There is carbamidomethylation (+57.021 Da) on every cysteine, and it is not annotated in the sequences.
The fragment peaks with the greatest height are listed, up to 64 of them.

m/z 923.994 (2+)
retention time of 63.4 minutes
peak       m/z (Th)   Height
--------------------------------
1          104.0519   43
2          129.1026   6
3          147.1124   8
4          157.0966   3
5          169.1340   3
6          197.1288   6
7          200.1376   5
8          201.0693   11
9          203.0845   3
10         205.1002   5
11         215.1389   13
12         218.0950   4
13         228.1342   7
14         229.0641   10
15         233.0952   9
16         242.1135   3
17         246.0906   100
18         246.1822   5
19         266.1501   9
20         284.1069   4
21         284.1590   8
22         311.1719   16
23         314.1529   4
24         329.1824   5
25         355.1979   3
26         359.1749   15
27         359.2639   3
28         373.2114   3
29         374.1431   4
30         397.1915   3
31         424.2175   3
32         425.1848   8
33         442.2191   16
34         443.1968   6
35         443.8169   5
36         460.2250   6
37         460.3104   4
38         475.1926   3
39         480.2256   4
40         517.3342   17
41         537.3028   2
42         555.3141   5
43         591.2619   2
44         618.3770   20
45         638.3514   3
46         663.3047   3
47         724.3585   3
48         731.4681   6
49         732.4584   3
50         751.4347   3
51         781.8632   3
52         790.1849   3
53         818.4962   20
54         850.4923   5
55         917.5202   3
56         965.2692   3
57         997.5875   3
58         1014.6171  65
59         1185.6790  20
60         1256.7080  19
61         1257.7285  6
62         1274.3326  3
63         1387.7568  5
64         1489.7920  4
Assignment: MNITMAGNPVSLTGTLVK 0.99
Mods: none; Elemental formula: C79H139N21O25S2; Theoretical neutral mass: 1845.9692 Da; Explained intensity: 80%; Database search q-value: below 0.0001; Residues whose order the peaks leave open: M1-N2, G7-N8, P9-V10
Peaks accounted for: 104.0519 = M immonium, 129.1026 = y1-18, 147.1124 = y1, 169.1340 = internal-PV-28, 197.1288 = internal-PV, 200.1376 = internal-NI-28, 203.0845 = internal-MA, 205.1002 = internal-TM-28, 215.1389 = internal-IT, 218.0950 = a2, 228.1342 = internal-NI, 229.0641 = b2-17, 233.0952 = internal-TM, 246.0906 = b2, 246.1822 = y2, 266.1501 = internal-PVS-18, 284.1590 = internal-PVS, 311.1719 = internal-NPV, 329.1824 = internal-NIT, 359.1749 = b3, 359.2639 = y3, 443.1968 = b4-17, 460.2250 = b4, 460.3104 = y4, 517.3342 = y5, 555.3141 = internal-PVSLTG, 591.2619 = b5, 618.3770 = y6, 731.4681 = y7, 818.4962 = y8, 997.5875 = y10-17, 1014.6171 = y10, 1185.6790 = y12, 1256.7080 = y13, 1387.7568 = y14

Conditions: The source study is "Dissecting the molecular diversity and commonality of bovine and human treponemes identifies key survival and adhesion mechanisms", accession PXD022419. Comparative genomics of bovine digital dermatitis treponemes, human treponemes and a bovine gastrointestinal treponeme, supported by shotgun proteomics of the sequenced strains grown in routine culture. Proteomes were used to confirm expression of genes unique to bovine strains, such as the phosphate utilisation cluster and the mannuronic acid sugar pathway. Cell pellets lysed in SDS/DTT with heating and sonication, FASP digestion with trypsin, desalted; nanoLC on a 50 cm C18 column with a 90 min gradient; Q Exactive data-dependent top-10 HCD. The digestion used trypsin. Which instrument? Q Exactive.